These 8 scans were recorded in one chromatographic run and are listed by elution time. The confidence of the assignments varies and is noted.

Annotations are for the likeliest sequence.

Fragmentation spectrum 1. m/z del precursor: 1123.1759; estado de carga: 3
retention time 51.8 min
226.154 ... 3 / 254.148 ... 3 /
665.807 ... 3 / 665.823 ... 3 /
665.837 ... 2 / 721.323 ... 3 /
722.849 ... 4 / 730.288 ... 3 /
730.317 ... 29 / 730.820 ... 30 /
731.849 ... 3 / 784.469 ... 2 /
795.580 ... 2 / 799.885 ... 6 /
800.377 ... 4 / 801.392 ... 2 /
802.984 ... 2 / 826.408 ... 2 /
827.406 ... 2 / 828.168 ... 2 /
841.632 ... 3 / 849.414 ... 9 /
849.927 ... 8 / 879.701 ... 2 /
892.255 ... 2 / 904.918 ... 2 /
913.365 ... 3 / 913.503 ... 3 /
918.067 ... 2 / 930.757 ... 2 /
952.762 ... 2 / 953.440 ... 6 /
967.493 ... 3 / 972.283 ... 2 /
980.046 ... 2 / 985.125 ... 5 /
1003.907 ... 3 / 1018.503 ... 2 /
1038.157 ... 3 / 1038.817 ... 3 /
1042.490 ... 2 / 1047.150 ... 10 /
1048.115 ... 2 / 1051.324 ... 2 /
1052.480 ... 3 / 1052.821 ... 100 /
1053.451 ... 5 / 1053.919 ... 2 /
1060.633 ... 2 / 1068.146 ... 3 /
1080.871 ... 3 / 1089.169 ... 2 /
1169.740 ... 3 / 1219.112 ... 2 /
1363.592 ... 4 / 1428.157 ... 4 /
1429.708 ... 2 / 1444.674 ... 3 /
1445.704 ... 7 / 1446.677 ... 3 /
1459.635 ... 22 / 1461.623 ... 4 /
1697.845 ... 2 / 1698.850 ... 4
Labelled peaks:
y14-17(2+): 730.29
b11: 967.49
b15: 1444.67
b18: 1697.85
b18+i: 1698.85
Rank 1: (+57.02)-FPPLGGGGGIGYEANPGVPPATM(+15.99)SGSMMGSDMVR (prob. 0.10) / (+57.02)-FPPLGGGGGIGYEANPGVPPATMSGSMM(+15.99)GSDMVR (prob. 0.10) / (+57.02)-FPPLGGGGGIGYEANPGVPPATMSGSM(+15.99)MGSDMVR (prob. 0.05) / (+57.02)-FPPLGGGGGIGYEANPGVPPATMSGSMMGSDM(+15.99)VR (prob. 0.05)
Same sequence; the site is what is uncertain.

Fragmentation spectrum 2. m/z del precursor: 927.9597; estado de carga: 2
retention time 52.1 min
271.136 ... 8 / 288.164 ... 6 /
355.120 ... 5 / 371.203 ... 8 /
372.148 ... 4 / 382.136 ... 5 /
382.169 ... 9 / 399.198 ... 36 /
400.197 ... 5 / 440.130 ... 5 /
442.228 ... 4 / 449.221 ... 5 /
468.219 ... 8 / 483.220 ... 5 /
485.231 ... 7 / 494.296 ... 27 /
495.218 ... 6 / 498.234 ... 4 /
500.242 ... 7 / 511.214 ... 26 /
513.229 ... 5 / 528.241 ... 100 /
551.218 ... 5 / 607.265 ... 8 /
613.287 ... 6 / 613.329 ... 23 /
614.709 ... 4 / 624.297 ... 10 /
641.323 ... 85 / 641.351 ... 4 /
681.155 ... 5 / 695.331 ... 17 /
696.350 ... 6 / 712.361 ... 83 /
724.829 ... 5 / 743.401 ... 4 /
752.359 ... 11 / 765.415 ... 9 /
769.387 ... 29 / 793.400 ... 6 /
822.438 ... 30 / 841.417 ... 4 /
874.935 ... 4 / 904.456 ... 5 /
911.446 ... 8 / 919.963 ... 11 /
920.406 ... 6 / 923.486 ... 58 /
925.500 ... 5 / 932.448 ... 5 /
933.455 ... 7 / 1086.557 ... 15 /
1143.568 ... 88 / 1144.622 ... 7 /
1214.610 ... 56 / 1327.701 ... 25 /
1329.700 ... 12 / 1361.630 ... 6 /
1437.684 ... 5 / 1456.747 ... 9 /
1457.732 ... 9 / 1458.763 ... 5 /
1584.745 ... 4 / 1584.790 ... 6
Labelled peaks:
b2: 271.14
a3: 371.20
int(NQE): 372.15
b3-17: 382.17
b3: 399.20
int(QELA): 442.23
y4: 494.30
b4-17: 511.21
b4: 528.24
a5: 613.33
b5-17: 624.30
b5: 641.32
b6-17: 695.33
b6: 712.36
b7-17: 752.36
y7: 765.42
b7: 769.39
y8: 822.44
y16-17(2+): 841.42
a8: 904.46
y9: 923.49
b8: 932.45
y10: 1086.56
y11: 1143.57
y12: 1214.61
y13: 1327.70
b13: 1361.63
y14: 1456.75
y15: 1584.79
Rank 1: (+57.02)-VNQELAGYTGGDVSFIK (prob. 0.70)

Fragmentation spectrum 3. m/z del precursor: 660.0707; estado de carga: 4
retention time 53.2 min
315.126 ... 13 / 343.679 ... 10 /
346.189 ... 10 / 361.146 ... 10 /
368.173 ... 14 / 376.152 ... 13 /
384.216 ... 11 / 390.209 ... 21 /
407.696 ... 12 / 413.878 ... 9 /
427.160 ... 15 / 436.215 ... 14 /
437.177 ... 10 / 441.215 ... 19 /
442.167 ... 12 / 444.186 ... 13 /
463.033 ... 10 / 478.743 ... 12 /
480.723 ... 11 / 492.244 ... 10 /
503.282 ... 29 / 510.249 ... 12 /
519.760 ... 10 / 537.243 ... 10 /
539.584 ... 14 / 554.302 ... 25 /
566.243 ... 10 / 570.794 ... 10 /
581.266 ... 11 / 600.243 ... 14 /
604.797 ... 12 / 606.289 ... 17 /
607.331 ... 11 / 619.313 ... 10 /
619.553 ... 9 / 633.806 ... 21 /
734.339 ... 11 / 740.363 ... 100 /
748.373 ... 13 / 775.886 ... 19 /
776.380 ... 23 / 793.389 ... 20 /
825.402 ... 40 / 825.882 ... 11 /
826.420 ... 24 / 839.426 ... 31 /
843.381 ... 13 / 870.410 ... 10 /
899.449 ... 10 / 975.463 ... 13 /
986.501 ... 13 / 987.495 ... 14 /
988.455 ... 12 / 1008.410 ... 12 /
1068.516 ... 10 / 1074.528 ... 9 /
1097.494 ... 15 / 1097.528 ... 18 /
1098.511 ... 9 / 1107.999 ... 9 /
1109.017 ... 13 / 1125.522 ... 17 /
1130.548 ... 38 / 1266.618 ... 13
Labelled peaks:
b3: 376.15
y4: 503.28
b5: 600.24
y10(2+): 633.81
y13(2+): 775.89
y13(2+)+i: 776.38
y14(2+): 825.40
y8: 975.46
b8: 988.46
y10: 1266.62
Rank 1: YPDSHQLFVGNLPH(+57.02)DIDENELK (prob. 0.35)

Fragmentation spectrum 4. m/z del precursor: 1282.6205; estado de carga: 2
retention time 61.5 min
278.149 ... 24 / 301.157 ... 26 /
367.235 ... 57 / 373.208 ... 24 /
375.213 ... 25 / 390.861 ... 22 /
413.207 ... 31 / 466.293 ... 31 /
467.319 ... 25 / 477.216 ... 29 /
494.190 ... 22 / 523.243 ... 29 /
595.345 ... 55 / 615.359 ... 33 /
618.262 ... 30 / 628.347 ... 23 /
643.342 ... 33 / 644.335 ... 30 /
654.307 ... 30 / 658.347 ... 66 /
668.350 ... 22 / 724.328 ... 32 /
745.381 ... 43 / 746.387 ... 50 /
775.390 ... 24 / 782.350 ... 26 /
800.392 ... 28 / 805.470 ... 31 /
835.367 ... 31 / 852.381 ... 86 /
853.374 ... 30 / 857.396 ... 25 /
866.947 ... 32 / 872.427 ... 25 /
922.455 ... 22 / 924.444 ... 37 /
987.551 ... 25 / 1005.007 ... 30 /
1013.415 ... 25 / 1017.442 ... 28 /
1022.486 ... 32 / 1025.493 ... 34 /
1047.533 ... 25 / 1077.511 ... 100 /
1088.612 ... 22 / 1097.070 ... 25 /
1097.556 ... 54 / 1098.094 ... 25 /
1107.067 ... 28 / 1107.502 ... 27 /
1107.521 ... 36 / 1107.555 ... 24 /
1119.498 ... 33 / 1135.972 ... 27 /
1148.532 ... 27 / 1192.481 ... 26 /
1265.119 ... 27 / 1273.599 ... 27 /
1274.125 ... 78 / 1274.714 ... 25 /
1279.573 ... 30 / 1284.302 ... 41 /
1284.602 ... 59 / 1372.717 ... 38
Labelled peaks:
y5: 658.35
b6: 724.33
y6: 745.38
b7-17: 835.37
b7: 852.38
b9: 1077.51
precursor-18(2+): 1273.60
precursor-17(2+): 1274.13
y12: 1372.72
Rank 1: LASYW(+31.99)AQPQDALSQEVSPEVWK (prob. 0.35)

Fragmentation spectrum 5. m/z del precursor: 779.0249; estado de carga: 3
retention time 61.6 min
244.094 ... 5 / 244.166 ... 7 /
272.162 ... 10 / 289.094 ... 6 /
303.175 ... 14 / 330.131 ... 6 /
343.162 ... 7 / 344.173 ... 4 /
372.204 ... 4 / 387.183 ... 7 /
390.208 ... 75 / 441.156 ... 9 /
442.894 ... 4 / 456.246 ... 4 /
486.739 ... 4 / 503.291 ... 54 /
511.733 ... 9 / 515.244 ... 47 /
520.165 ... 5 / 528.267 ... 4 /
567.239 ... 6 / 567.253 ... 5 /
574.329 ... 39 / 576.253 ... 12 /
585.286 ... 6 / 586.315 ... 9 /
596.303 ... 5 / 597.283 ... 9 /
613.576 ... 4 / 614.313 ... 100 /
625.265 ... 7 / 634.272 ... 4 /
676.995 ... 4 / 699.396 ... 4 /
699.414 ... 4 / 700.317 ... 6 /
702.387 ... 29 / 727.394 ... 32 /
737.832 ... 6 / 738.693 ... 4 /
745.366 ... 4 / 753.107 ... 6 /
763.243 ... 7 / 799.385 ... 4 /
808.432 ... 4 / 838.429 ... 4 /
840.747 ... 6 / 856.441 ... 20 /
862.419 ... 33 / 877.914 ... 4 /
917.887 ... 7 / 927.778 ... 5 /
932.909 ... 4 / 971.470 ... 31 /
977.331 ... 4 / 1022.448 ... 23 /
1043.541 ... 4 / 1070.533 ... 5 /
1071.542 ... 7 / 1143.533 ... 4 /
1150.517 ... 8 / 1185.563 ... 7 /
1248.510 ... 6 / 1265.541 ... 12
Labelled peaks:
int(DQ): 244.09
a2: 244.17
b2: 272.16
int(QC(+57.02)): 289.09
y2: 303.18
int(DVD): 330.13
int(DQV): 343.16
y3-18: 372.20
b3: 387.18
y3: 390.21
int(LDQV): 456.25
y4: 503.29
y8(2+): 511.73
b4: 515.24
int(C(+57.02)C(+57.02)QA): 520.17
y9-17(2+): 567.24
y5: 574.33
a5: 586.32
b5-18: 596.30
b5-17: 597.28
b5: 614.31
y6: 702.39
b6: 727.39
b7-18: 838.43
b7: 856.44
y7: 862.42
b8: 971.47
y8: 1022.45
b9: 1070.53
y9: 1150.52
b10: 1185.56
y10-17: 1248.51
y10: 1265.54
Rank 1: (+57.02)-TLDQVLEDVDQC(+57.02)C(+57.02)QALSQR (prob. 0.70)

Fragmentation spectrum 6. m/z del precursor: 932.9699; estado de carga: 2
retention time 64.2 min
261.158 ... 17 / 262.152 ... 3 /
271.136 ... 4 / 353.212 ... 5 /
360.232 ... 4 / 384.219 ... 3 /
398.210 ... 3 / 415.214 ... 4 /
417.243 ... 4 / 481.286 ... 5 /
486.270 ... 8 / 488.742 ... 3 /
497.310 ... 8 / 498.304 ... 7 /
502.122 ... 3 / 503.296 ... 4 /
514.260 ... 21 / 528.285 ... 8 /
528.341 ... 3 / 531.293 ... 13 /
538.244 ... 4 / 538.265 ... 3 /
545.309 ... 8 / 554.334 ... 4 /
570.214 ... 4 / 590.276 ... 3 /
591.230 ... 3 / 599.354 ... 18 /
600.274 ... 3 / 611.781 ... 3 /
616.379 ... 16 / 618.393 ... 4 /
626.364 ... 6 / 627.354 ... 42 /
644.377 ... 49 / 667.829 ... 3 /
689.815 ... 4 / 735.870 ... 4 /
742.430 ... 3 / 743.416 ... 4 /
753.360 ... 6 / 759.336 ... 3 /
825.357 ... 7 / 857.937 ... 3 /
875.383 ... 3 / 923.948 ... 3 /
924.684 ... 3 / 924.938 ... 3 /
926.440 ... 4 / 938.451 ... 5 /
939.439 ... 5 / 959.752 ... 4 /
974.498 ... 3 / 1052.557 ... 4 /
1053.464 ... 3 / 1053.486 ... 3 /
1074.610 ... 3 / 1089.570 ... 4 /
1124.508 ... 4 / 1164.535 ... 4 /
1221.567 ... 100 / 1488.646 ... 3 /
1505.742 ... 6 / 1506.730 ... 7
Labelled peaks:
b2: 261.16
b3: 360.23
b4: 417.24
a5: 503.30
b5-17: 514.26
b5: 531.29
y4: 538.24
a6: 616.38
b6-18: 626.36
b6-17: 627.35
b6: 644.38
y11(2+): 667.83
y13(2+): 753.36
y6: 825.36
precursor-18(2+): 923.95
y7: 938.45
y8: 1053.46
y9: 1124.51
y10: 1221.57
y13: 1505.74
Rank 1: LFVGNLPADITE(+57.02)DEFK (prob. 0.50) / LFVGNLPADITEDE(+57.02)FK (prob. 0.10) / LFVGNLPADITED(+57.02)EFK (prob. 0.10)
Same sequence; the site is what is uncertain.

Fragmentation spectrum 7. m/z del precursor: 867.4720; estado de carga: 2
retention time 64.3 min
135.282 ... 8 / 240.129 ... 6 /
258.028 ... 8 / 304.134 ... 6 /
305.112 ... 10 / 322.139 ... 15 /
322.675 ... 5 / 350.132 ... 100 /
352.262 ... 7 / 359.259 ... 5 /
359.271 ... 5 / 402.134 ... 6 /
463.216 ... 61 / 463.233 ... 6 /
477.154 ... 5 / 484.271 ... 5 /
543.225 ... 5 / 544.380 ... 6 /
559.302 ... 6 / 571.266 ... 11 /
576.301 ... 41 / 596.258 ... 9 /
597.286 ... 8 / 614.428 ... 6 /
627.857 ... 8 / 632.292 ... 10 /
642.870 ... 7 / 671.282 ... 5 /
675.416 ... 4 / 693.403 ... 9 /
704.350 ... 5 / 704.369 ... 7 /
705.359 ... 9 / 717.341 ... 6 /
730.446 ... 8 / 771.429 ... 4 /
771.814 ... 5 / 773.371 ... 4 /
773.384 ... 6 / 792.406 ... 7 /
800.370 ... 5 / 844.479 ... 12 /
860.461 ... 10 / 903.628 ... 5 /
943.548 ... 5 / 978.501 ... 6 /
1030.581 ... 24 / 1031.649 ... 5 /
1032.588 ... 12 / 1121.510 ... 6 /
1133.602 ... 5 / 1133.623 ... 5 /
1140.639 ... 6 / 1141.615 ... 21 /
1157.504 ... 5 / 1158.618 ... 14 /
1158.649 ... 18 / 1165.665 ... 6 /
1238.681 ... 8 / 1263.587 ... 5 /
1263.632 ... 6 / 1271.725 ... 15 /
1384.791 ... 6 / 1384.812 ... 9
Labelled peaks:
a2: 322.14
b2: 350.13
y3: 359.26
b3: 463.22
b4: 576.30
y6: 614.43
y12-17(2+): 627.86
b5: 704.37
b6-18: 773.38
y8: 844.48
y9: 943.55
y10: 1030.58
y11-18: 1140.64
y11-17: 1141.62
y11: 1158.65
y12: 1271.73
y13: 1384.81
Rank 1: (+57.02)-YEILQSVDDAAIVIK (prob. 0.70)

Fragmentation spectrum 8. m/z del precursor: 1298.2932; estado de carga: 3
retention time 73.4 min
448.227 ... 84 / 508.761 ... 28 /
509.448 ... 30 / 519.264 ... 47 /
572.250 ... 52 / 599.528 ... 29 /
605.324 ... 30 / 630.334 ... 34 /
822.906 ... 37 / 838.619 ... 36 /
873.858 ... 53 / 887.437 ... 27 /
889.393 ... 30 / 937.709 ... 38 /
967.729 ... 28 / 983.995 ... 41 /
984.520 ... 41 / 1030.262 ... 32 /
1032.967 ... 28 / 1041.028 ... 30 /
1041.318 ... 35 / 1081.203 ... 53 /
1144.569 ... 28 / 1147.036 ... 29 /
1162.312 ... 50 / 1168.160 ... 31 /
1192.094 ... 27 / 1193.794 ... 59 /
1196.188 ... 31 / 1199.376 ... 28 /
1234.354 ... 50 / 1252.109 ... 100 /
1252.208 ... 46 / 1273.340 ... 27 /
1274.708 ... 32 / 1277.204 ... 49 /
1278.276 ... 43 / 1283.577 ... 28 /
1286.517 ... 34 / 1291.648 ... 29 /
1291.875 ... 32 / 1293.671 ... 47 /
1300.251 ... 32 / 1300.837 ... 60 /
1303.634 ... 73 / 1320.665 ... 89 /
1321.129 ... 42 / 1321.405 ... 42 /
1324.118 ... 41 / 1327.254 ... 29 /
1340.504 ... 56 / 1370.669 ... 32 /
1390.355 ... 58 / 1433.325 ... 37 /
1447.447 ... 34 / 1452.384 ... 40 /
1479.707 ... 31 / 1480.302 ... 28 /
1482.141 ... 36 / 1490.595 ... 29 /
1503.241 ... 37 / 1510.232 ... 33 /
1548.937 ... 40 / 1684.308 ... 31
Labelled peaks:
y3: 448.23
y4: 519.26
b5: 572.25
y15-17(2+): 889.39
b9-18: 984.52
y18(2+): 1032.97
Rank 1: VDDEILGFISEATPLGGIQAASTESC(+57.02)NQQLDLALC(+57.02)R via the M+1 peak (prob. 0.25) / VDDEILGFISEATPLGGIQAASTESC(+57.02)N(+0.98)QQLDLALC(+57.02)R (prob. 0.05) / RPGAGPPKAESGQEPASRGQGQSQGQSQGPGSGDTYRPK (prob. 0.05)

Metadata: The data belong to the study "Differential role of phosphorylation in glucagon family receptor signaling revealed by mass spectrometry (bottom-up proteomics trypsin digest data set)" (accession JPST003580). organism=Homo sapiens. The study asks which C-terminal tail residues of glucagon-family class B1 GPCRs (GCGR, GIPR, GLP-1R) become phosphorylated after agonist stimulation. In this bottom-up dataset, HEK293-derived cells transiently expressing FLAG-tagged GCGR or GIPR were stimulated for 10 min with 1 µM native peptide agonist or DMSO vehicle. In a further GCGR experiment, cells were treated with a biotinylated agonist or antagonist and the receptor was enriched on streptavidin. Receptors were immunoprecipitated or enriched and digested with trypsin for phosphopeptide quantification. Sample details: strain: FreeStyle 293-F; material: cells; treatment: biotinylated GCGR agonist; dose: 1 µM; time: 10 min. For digestion, trypsin was used.